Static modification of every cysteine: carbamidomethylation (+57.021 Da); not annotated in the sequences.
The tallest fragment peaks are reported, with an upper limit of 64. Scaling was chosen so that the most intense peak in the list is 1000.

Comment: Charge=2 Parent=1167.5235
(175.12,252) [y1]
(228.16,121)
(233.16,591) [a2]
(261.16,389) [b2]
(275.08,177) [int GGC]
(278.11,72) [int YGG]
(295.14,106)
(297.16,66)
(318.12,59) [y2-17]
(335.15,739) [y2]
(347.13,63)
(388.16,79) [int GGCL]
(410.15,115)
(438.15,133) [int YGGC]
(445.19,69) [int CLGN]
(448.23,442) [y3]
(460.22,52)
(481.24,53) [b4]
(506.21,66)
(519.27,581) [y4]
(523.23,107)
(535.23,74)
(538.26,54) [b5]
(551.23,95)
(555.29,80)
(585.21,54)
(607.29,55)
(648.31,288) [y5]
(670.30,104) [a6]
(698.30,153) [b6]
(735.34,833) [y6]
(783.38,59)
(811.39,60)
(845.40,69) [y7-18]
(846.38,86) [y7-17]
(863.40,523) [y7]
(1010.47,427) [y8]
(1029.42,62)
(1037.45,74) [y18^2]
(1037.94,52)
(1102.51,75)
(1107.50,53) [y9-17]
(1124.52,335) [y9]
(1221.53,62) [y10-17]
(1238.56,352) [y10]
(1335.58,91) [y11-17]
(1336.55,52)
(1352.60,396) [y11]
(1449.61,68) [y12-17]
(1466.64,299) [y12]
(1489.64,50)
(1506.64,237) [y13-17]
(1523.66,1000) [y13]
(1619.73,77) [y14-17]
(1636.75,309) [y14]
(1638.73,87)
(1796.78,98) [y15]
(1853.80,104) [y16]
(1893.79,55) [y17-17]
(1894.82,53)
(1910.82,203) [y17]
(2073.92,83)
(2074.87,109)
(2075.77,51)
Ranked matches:
1) FIYGGCLGNNNNFQSEAICR (confidence 99%)
Formula: C99H148N30O32S2
Calculated mass: 2333.0317 Da
Error: +0.3 ppm
Intensity explained: 84%
Precursor neutral mass: 2333.032 Da
Residues the ladder does not order: F1-I2

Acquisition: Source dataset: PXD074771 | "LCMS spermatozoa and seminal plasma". The analysed material came from Equus caballus. enzyme=trypsin. Mass spectrometer: Q Exactive HF. Fragmentation method: HCD.